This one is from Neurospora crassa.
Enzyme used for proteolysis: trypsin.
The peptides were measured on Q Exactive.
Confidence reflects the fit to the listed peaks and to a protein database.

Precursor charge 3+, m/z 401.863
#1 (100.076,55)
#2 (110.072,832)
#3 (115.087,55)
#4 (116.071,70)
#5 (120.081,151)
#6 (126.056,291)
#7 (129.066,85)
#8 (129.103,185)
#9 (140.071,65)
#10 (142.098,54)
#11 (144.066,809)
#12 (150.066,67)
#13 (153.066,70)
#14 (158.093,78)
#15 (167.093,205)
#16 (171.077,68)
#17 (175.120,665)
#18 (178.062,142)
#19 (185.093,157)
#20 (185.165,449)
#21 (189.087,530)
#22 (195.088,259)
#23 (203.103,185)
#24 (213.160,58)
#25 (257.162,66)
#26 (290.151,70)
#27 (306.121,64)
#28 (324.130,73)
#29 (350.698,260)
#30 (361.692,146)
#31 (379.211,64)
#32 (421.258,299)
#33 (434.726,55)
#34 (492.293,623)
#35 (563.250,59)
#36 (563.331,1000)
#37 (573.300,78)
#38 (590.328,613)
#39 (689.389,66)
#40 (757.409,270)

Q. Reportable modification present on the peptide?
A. None.

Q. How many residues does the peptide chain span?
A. 11 amino acid residues.

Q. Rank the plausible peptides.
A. DTTEGHAAFVR, 0.99

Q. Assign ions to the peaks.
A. 175.120 -> y1 +R; 421.258 -> y3 +FV; 492.293 -> y4 +A; 563.331 -> y5 +A; 350.698 -> y6(2+) +H; 757.409 -> y7 +G; 379.211 -> y7(2+); 158.093 -> y1-17; 257.162 -> y2-17; 434.726 -> y8-18(2+); 189.087 -> a2; 167.093 -> internal GH-28; 185.093 -> internal TT-18; 195.088 -> internal GH; 203.103 -> internal TT; 290.151 -> internal AAF; 306.121 -> internal EGH-18; 324.130 -> internal EGH; 110.072 -> Imm-H; 120.081 -> Imm-F

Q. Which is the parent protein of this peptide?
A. Nucleic acid-binding protein (NCU16466, V5IRR9), residues 83 to 93.

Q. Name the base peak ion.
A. The ion at m/z 563.331 is y5, corresponding to the last 5 residues (AAFVR), charge 1+.